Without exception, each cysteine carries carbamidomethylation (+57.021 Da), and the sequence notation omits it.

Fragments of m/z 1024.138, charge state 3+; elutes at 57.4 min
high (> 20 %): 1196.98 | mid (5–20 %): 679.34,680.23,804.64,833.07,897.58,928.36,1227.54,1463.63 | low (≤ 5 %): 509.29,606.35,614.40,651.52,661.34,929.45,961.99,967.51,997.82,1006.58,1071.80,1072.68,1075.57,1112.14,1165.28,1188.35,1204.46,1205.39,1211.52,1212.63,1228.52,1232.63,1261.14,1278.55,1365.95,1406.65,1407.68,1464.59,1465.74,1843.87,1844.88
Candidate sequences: {"GLP(+15.99)GPP(+15.99)GAP(+15.99)GPQGFQGPPGEP(+15.99)GEP(+15.99)GGSGPMGPR": "less likely"}
Observed mass: 3069.392 Da
What each peak is:
* 928.36 = y10
* 1227.54 = y13 +P(+15.99)GE
* 804.64 = y17++
* 833.07 = y18++ +G
* 1196.98 = y25++
* 679.34 = b8
* 1278.55 = b14
* 1406.65 = b15 +Q
* 1463.63 = b16 +G
* 1843.87 = b20
* 661.34 = b8-H2O
* 680.23 = b8 isotope
* 929.45 = y10 isotope
* 1228.52 = y13 isotope
* 1407.68 = b15 isotope
* 1464.59 = b16 isotope
* 1844.88 = b20 isotope

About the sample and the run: organism=Mus musculus. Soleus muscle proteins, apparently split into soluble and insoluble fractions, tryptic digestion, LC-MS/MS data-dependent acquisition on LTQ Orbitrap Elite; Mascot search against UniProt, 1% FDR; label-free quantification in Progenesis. Experimental condition: strain: C57BL/6J; material: soleus muscle; treatment: hypergravity. Digestion protease: trypsin. These spectra were measured on LTQ Orbitrap Elite. Fragment tolerance: 0.5 m/z.